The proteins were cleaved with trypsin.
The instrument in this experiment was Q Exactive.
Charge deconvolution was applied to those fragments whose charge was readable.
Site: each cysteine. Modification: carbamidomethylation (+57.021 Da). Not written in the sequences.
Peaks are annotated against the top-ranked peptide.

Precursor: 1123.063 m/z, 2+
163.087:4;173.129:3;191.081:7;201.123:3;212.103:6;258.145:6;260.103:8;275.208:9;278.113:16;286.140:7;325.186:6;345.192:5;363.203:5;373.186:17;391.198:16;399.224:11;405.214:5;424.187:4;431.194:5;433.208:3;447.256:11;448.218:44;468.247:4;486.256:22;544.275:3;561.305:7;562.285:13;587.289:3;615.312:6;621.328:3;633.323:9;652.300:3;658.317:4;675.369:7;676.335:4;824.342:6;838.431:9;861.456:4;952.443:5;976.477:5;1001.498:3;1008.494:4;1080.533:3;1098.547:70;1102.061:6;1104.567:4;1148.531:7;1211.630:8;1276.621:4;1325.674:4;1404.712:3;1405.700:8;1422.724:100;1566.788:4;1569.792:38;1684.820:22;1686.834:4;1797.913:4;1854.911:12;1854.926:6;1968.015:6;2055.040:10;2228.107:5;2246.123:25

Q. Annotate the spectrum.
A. 275.208 = y2, 447.256 = y4, 562.285 = y5, 675.369 = y6, 838.431 = y7, 1001.498 = y8, 1098.547 = y9, 1211.630 = y10, 1325.674 = y11, 1422.724 = y12, 1569.792 = y13, 1684.820 = y14, 1797.913 = y15, 1854.926 = y16, 1968.015 = y17, 2055.040 = y18, 191.081 = b1, 278.113 = b2, 391.198 = b3, 448.218 = b4, 561.305 = b5, 676.335 = b6, 544.275 = y5-H2O, 1080.533 = y9-H2O, 1404.712 = y12-H2O, 1405.700 = y12-NH3, 260.103 = b2-H2O, 373.186 = b3-H2O, 658.317 = b6-H2O, 163.087 = a1, 363.203 = a3, 173.129 = int. SL-CO, 201.123 = int. SL, 212.103 = int. PN, 258.145 = int. SLG, 286.140 = int. GLD, 325.186 = int. PNL, 399.224 = int. LGLD, 424.187 = int. PYY, 433.208 = int. GLDF, 652.300 = int. PYYID

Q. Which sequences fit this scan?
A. [Carbamyl]-FSLGLDFPNLPYYIDGDKK - very likely, 90%

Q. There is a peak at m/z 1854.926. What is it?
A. Ion: y16. m/z: 1854.926. Corresponds to the last 16 residues (GLDFPNLPYYIDGDKK), charge 1+.

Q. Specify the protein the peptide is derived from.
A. glutathione transferase (NEMVEDRAFT_v1g184426, A7S183), residues 46 to 64.

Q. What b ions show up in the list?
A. b1, b2, b3, b4, b5 and b6.

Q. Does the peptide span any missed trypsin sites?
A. Yes; the enzyme missed 1, after K18.